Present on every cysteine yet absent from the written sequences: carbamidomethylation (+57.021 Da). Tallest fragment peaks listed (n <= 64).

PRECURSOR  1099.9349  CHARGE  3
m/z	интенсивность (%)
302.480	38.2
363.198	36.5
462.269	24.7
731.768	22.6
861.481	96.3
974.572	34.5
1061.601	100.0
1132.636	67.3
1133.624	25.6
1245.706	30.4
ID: INPIRFENAEANLEISGALLASLGQTLVTSR (prob. 60%)
Interpreted peaks:
* 363.198 = y3
* 462.269 = y4
* 861.481 = y8
* 974.572 = y9
* 1061.601 = y10
* 1132.636 = y11
* 1245.706 = y12

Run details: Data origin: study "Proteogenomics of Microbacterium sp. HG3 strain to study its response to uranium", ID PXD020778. The material is from Microbacterium sp. Recorded for this sample: strain: HG3. Protease for the digest: trypsin. MS used: Q Exactive HF.